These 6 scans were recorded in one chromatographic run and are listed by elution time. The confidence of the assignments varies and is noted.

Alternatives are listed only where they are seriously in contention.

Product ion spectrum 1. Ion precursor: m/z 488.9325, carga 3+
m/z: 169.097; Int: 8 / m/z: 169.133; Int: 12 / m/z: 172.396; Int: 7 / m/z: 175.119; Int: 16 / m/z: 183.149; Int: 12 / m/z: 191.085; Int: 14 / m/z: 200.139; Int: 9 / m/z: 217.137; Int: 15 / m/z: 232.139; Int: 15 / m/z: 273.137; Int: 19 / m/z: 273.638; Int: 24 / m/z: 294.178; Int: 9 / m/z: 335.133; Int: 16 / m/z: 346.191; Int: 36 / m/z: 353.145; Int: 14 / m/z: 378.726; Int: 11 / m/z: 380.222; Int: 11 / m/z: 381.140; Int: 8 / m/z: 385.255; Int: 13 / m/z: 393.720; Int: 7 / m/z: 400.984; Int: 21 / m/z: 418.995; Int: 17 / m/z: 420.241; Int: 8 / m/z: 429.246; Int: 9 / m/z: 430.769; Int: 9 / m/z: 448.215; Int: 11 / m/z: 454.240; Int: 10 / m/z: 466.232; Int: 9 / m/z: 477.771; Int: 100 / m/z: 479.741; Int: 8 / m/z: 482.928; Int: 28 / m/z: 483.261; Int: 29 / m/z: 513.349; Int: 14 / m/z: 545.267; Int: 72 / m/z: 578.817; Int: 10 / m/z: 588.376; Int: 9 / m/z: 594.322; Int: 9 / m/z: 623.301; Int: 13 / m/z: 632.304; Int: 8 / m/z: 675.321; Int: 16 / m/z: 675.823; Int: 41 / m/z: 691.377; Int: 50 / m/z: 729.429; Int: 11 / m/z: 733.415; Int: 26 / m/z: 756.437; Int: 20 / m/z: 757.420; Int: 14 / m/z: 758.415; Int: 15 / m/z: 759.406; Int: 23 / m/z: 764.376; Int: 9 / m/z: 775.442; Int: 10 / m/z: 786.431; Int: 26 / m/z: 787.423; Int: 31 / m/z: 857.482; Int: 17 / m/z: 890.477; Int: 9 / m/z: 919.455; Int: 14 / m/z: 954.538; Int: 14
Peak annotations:
y1+ +R: 175.119
y3+ +PL: 385.255
y4+ +K: 513.349
y7+ +GAD: 756.437
y7++: 378.726
y8+ +T: 857.482
y8++: 429.246
y9+ +P: 954.538
y9++: 477.771
y8-H2O++: 420.241
b4-NH3+: 381.140
p-H2O+++: 482.928
p-NH3+++: 483.261
Proposed peptide: QDGPLPTGADKPLR
ID confidence: 85%
Alternatives: -
Elemental formula: C63H105N19O21; Share of listed intensity explained: 28%

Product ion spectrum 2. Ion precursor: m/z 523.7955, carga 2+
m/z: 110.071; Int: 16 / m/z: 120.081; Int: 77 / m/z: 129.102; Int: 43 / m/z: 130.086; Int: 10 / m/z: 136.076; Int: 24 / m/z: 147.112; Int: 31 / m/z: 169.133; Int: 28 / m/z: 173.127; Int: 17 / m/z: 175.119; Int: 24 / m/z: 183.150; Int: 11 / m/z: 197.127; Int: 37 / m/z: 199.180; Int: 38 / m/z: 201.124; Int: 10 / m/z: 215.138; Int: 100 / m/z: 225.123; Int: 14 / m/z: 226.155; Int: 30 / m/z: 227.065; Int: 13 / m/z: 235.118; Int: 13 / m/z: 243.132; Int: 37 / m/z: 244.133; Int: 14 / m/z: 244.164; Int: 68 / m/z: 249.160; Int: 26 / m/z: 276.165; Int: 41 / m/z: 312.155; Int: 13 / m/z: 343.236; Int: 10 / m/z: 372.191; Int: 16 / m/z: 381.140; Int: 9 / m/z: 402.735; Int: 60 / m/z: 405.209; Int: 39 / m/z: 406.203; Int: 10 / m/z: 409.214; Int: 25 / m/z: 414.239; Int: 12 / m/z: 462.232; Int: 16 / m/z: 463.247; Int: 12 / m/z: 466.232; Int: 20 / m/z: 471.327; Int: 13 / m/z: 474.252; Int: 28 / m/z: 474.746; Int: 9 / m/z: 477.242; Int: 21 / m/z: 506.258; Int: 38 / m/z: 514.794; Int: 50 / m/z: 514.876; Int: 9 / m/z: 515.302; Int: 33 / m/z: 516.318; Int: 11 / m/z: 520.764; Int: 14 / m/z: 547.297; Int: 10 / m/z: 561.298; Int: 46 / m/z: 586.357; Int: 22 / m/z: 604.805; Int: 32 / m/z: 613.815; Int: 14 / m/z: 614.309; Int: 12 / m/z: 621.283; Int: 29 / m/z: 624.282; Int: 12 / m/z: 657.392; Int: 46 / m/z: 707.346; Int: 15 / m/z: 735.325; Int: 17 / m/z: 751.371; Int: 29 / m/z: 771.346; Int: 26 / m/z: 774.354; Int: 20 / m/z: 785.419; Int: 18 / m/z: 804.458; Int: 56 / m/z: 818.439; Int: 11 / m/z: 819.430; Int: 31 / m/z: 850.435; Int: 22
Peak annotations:
y1+ +K: 147.112
y2+ +P: 244.164
y3+ +V: 343.236
y4+ +K: 471.327
y5+ +D: 586.357
y6+ +A: 657.392
y7+ +F: 804.458
y7++: 402.735
b2+ +EL: 243.132
y1-H2O+: 129.102
y1-NH3+: 130.086
y2-H2O+: 226.155
b2-H2O+: 225.123
b3-H2O+: 372.191
b7-H2O+: 785.419
a2+: 215.138
p-H2O++: 514.794
internal FADK: 462.232
F immonium: 120.081
b2+ 13C: 244.133
Proposed peptide: ELFADKVPK
ID confidence: 99%
Alternatives: -
Elemental formula: C49H79N11O14; Share of listed intensity explained: 44%

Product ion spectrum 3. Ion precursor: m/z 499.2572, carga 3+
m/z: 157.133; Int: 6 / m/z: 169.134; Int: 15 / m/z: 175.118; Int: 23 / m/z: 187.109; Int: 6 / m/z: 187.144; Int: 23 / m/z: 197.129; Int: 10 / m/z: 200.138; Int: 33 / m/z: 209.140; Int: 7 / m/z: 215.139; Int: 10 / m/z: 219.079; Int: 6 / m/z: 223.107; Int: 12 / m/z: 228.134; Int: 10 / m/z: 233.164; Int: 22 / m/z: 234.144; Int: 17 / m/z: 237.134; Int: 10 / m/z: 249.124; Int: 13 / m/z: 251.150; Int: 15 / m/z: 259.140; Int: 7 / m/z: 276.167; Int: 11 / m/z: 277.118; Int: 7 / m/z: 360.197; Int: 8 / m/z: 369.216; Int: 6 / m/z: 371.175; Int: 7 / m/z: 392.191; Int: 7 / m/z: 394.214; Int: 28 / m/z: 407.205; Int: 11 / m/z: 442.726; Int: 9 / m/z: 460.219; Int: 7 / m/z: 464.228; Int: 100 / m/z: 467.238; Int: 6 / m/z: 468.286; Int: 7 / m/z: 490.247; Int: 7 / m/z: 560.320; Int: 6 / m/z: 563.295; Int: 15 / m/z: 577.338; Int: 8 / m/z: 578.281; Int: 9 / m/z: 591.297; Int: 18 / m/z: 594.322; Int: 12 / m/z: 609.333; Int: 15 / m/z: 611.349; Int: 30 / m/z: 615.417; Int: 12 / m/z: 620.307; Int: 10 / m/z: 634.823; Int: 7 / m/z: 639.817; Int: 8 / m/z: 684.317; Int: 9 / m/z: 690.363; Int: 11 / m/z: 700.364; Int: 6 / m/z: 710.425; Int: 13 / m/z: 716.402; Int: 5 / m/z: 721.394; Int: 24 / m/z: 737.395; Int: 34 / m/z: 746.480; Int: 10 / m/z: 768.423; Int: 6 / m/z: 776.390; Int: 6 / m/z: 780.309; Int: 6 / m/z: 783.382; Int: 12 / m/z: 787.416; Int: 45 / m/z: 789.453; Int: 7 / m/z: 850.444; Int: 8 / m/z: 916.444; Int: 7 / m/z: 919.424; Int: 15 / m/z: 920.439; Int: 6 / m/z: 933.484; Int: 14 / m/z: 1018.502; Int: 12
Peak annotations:
y1+ +R: 175.118
y2+ +T: 276.167
y3+ +M: 407.205
y4+ +G: 464.228
y5+ +V: 563.295
y6+ +G: 620.307
y9+ +TDT(-18.01): 919.424
y9++: 460.219
y10+ +V: 1018.502
y11++ +H: 578.281
y12++ +L: 634.823
b2+ +NL: 228.134
b5+ +LHV: 577.338
b9+: 933.484
b9++: 467.238
y2-NH3+: 259.140
b5-NH3+: 560.320
b7-NH3+: 776.390
b9-NH3+: 916.444
a2+: 200.138
Proposed peptide: NLLHVTDT(-18.01)GVGMTR
ID confidence: 60%
Alternatives: NLLHVT(-18.01)DTGVGMTR (confidence 15%); NLLHVTD(-18.01)TGVGMTR (confidence 15%)
The fragments leave the site open.
From protein: Endoplasmin (Hsp90b1, G3HQM6)

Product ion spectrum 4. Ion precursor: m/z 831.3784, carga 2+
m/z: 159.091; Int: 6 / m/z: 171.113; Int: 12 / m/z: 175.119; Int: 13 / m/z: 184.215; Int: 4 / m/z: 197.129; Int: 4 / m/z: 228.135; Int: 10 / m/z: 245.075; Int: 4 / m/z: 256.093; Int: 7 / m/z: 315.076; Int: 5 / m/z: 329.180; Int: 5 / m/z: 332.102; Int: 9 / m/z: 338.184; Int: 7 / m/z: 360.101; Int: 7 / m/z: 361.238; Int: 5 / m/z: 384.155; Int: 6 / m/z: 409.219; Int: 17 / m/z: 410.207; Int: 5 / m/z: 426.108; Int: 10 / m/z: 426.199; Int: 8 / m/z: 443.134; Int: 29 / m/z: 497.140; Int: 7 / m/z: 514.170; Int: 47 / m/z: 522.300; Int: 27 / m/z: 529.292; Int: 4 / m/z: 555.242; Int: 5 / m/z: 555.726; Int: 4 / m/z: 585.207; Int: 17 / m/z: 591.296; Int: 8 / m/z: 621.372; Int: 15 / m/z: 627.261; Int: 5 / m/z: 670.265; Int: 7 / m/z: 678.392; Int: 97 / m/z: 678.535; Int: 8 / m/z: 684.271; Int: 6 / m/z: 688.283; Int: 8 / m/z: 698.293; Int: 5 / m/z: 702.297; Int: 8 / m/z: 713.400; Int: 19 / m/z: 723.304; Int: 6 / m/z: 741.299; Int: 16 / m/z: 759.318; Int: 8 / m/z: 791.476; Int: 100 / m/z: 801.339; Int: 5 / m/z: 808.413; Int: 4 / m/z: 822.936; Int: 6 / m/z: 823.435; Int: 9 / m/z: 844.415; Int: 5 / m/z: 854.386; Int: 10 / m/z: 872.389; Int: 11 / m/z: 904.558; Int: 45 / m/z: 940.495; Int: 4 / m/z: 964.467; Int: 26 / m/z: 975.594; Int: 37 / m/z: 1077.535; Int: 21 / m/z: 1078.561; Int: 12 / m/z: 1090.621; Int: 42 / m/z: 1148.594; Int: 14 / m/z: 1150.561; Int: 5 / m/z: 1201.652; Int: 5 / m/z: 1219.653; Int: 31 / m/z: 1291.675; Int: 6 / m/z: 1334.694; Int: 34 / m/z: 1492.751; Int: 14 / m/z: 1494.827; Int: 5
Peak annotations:
y5+: 591.296
y8+ +MEL: 964.467
y9+ +I: 1077.535
y10+ +A: 1148.594
b3+ +C(+57.02)GN: 332.102
b4+ +Q(-17.03): 443.134
b5+ +A: 514.170
b6+ +A: 585.207
b7+ +I: 698.293
b3-NH3+: 315.076
b4-NH3+: 426.108
b5-NH3+: 497.140
Proposed peptide: C(+57.02)GNQ(-17.03)AAIMELDDTLK
ID confidence: 65%
Alternatives: C(+57.02)GN(-17.03)QAAIMELDDTLK (confidence 10%)
The fragments leave the site open.

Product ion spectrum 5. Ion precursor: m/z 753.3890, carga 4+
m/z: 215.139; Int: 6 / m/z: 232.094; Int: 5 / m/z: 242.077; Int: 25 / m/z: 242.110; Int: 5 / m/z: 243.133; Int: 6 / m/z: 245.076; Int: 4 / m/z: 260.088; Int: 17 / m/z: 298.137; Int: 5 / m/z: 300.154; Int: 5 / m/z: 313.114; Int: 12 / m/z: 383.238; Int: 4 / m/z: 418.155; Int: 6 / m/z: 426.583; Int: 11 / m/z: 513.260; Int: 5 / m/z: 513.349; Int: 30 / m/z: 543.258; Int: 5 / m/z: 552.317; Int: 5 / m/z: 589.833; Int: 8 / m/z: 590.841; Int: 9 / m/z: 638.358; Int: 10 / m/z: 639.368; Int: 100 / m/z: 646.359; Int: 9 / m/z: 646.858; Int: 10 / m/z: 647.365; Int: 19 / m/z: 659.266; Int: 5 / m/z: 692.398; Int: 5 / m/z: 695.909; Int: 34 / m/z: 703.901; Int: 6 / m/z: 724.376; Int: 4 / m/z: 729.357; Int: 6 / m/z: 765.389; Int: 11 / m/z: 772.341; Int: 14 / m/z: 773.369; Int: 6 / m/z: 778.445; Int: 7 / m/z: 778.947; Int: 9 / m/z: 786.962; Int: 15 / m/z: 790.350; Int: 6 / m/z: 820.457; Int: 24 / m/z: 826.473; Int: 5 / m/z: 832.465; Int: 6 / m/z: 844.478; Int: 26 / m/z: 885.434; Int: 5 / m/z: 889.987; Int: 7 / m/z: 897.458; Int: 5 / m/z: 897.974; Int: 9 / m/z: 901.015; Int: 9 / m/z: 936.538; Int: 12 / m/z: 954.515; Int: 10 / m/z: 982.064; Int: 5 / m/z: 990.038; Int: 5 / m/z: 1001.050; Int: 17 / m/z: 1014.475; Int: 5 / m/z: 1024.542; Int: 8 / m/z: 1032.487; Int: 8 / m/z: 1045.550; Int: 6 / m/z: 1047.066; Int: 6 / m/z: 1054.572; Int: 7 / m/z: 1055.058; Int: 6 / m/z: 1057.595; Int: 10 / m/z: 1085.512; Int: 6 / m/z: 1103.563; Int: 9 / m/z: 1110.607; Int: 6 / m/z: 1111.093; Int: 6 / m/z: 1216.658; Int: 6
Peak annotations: no ion series assigned
Proposed peptide: no peptide assigned

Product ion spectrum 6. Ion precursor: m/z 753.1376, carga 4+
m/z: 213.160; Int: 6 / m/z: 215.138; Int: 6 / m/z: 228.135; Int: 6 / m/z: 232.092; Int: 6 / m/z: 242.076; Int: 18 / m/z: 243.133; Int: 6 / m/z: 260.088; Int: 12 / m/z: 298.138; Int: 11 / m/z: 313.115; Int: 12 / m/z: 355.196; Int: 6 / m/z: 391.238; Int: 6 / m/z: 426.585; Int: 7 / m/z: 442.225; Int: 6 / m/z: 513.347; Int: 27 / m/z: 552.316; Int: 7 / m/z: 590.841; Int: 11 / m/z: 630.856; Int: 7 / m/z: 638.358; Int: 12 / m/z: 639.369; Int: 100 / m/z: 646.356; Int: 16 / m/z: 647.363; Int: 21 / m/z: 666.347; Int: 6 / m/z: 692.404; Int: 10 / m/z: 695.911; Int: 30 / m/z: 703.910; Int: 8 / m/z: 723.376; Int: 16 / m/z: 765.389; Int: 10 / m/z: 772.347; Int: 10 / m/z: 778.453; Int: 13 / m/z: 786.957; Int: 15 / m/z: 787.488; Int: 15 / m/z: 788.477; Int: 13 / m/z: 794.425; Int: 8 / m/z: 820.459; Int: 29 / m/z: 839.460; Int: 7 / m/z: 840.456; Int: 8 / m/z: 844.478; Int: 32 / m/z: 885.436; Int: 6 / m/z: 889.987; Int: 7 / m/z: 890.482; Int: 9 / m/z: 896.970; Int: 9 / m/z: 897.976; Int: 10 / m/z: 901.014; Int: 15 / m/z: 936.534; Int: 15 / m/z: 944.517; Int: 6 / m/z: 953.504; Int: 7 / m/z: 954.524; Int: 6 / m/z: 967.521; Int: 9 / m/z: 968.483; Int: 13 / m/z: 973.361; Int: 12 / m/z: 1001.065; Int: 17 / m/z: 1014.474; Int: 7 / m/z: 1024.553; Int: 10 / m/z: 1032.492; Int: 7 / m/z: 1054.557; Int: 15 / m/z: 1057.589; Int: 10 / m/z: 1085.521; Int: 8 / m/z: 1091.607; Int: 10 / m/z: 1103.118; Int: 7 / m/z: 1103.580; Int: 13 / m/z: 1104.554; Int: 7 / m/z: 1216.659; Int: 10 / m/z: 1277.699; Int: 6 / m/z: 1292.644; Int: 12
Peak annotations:
y4+: 513.347
y10++: 590.841
y11++ +P: 639.369
y11+++: 426.585
y12++ +L: 695.911
y15++ +DC(+57.02)I: 889.987
y19++: 1103.118
b3+ +DGS: 260.088
y11-NH3++: 630.856
b3-H2O+: 242.076
b4-H2O+: 313.115
a3+: 232.092
y15++ 13C: 890.482
Proposed peptide: DGSASGN(+0.98)TLLEALDC(+57.02)ILPPTRPTDKPLR with an M+1 precursor
ID confidence: 75%
Alternatives: DGSASGNTLLEALDC(+57.02)ILPPTRPTDKPLR with an M+2 precursor (confidence 15%)
Deamidation and a 13C precursor both add about 1 Da.
From protein: Elongation factor 1-alpha 1 (A0A8C2LT67)

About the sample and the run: Sampled organism(s): Cricetulus griseus. Sample conditions: strain: CHO-K1 (monoclonal antibody producing); material: cells; medium: SFM-II; treatment: temperature shift to 31 °C. The proteins underwent trypsin digestion. Acquisition: HCD on Orbitrap Eclipse.